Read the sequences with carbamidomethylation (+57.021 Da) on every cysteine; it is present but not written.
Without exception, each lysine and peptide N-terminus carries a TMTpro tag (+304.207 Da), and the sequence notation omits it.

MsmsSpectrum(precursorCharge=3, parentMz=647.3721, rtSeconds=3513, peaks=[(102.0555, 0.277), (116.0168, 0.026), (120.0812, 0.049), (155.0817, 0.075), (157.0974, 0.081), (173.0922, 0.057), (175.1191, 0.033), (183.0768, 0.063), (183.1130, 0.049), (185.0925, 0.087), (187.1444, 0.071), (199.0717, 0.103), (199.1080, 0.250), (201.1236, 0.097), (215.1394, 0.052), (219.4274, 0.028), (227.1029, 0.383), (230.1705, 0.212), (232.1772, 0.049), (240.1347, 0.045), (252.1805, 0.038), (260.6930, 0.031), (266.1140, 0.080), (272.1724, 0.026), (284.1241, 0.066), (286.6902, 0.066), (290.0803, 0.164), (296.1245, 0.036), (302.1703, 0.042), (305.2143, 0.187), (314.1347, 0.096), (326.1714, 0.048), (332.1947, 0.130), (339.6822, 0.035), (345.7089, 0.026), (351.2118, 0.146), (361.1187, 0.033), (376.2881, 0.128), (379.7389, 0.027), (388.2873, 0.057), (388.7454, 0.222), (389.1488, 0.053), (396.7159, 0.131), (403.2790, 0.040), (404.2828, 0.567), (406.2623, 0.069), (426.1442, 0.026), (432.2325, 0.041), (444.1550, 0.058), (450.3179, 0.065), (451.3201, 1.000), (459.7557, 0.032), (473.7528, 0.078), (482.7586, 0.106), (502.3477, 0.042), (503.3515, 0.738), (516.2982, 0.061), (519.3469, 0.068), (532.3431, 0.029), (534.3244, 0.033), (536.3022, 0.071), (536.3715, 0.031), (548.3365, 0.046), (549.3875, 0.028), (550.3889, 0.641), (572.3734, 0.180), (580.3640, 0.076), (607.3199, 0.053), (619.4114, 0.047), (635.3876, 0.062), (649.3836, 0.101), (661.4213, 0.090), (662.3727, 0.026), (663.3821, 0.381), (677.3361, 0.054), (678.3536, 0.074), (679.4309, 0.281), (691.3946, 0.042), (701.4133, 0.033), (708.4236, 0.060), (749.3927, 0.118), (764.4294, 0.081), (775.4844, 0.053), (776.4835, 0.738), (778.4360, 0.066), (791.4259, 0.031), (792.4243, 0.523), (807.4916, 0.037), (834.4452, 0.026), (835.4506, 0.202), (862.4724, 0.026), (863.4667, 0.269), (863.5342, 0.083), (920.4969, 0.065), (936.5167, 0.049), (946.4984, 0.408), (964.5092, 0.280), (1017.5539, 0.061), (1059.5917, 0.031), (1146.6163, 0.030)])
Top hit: VVCEATLSPEVK (very strong, 99%)
PTMs: only the fixed ones | Error: -0.0 ppm | Matched intensity: 69% | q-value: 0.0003 | Observed mass: 1939.094 Da
Marked peaks: 102.0555 imm(E) | 155.0817 internal AT-H2O | 157.0974 internal SP-CO | 173.0922 internal AT | 183.1130 internal LS-H2O | 185.0925 internal SP | 187.1444 internal TL-CO | 199.1080 internal PE-CO | 201.1236 internal LS | 215.1394 internal TL | 227.1029 internal PE | 290.0803 internal CE | 296.1245 internal SPE-H2O | 302.1703 internal TLS | 305.2143 whole tag | 314.1347 internal SPE | 326.1714 internal PEV | 361.1187 internal CEA | 376.2881 a1+ | 379.7389 y4-H2O++ | 388.7454 y4++ | 389.1488 internal VCE | 404.2828 b1+ | 451.3201 y1+ | 503.3515 b2+ | 550.3889 y2+ | 635.3876 a3+ | 661.4213 y3-H2O+ | 663.3821 b3+ | 679.4309 y3+ | 764.4294 a4+ | 776.4835 y4+ | 792.4243 b4+ | 863.4667 b5+ | 936.5167 a6+ | 946.4984 b6-H2O+ | 964.5092 b6+ | 1059.5917 b7-H2O+ | 1146.6163 b8-H2O+

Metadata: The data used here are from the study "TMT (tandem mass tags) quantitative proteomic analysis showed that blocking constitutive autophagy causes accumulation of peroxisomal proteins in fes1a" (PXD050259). The sample was taken from Arabidopsis thaliana. Sample conditions: material: seedlings; medium: MS solid medium. Protease for the digest: trypsin. Fragmentation was carried out by HCD, with Q Exactive HF as the instrument.